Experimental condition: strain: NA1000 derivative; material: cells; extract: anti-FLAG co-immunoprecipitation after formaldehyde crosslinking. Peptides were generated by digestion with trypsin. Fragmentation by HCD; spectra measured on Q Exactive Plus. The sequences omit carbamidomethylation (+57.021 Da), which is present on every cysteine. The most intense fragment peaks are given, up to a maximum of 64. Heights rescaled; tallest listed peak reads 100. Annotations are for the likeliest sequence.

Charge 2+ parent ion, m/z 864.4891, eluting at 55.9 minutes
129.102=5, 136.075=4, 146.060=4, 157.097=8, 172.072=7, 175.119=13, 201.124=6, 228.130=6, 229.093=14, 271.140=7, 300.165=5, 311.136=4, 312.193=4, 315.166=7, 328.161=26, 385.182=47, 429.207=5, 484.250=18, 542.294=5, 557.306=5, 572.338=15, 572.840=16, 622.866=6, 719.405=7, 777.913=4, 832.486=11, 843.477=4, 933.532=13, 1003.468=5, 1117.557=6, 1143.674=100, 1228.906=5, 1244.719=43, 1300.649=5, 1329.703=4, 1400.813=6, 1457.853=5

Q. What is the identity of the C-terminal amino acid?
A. That is arginine (R).

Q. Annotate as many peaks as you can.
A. 175.12 y1 +R | 719.41 y6 | 832.49 y7 +L | 933.53 y8 +T | 1143.67 y10 +PL | 572.34 y10++ | 1244.72 y11 +T | 622.87 y11++ | 1400.81 y13 +GV | 157.10 b1 +(+43.01)-L | 271.14 b2 +N | 328.16 b3 +G | 385.18 b4 +G | 484.25 b5 +V | 311.14 b3-NH3 | 129.10 a1 | 300.17 a3 | 172.07 int(NG) | 201.12 int(VT) | 229.09 int(NGG) | 312.19 int(TPL) | 315.17 int(GGVT) | 572.84 y10++ M+1

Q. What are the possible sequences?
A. (+43.01)-LNGGVTPLTLSSELKR [0.90]